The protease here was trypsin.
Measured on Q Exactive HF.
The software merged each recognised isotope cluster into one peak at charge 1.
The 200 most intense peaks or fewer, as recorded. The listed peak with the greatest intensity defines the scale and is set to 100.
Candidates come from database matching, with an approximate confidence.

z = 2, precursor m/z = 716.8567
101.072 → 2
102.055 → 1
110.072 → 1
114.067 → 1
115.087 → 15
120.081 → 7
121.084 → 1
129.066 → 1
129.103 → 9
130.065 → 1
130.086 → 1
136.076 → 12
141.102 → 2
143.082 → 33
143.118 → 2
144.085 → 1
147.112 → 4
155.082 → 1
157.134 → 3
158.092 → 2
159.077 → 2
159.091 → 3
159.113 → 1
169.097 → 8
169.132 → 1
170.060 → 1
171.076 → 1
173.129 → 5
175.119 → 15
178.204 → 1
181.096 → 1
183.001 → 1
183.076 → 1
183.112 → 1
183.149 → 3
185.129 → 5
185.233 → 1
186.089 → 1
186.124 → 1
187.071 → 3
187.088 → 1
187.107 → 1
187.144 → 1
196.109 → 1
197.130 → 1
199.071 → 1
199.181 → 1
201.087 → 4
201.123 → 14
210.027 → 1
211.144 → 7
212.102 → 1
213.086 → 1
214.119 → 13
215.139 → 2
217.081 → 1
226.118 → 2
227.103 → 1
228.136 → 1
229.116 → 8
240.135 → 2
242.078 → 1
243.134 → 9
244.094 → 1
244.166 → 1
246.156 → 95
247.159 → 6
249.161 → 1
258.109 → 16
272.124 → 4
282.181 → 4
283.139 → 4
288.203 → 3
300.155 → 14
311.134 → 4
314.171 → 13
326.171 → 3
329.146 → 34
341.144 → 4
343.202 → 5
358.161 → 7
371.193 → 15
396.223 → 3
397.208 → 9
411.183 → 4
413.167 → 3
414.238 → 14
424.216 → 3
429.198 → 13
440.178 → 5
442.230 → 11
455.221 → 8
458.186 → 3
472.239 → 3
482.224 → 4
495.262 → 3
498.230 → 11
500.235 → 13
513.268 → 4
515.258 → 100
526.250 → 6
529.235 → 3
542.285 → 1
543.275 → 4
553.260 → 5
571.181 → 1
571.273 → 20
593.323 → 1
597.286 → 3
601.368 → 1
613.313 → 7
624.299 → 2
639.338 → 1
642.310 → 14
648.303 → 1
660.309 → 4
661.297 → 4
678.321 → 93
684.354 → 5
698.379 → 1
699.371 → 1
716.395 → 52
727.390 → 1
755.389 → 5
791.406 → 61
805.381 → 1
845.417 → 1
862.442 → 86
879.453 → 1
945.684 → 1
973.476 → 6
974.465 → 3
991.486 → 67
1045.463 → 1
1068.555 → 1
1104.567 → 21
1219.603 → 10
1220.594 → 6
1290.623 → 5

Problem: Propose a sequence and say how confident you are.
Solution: AAADLEALYPGDAR (very high)

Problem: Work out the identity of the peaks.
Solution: [(102.055, "E immonium"), (115.087, "a2"), (136.076, "Y immonium"), (143.082, "b2"), (144.085, "b2 iso1"), (155.082, "internal-PG"), (157.134, "internal-AL-CO"), (158.092, "y1-NH3"), (159.077, "internal-AD-CO"), (175.119, "y1"), (183.076, "internal-EA-H2O"), (185.129, "internal-AL"), (186.124, "a3"), (187.071, "internal-AD"), (196.109, "b3-H2O"), (201.087, "internal-EA"), (201.123, "internal-DL-CO"), (214.119, "b3"), (215.139, "internal-LE-CO"), (229.116, "internal-DL"), (243.134, "internal-LE"), (244.094, "internal-GDA"), (246.156, "y2"), (247.159, "y2 iso1"), (258.109, "internal-AAD"), (300.155, "internal-ADL"), (311.134, "b4-H2O"), (314.171, "internal-LEA"), (329.146, "b4"), (341.144, "internal-PGDA"), (358.161, "internal-DLE"), (371.193, "internal-AADL"), (414.238, "a5"), (424.216, "b5-H2O"), (429.198, "internal-ADLE"), (442.230, "b5"), (498.230, "y5-NH3"), (515.258, "y5"), (543.275, "a6"), (553.260, "b6-H2O"), (571.273, "b6"), (624.299, "b7-H2O"), (642.310, "b7"), (660.309, "y6-H2O"), (661.297, "y6-NH3"), (678.321, "y6"), (755.389, "b8"), (791.406, "y7"), (845.417, "y8-NH3"), (862.442, "y8"), (973.476, "y9-H2O"), (974.465, "y9-NH3"), (991.486, "y9"), (1104.567, "y10"), (1219.603, "y11"), (1290.623, "y12")]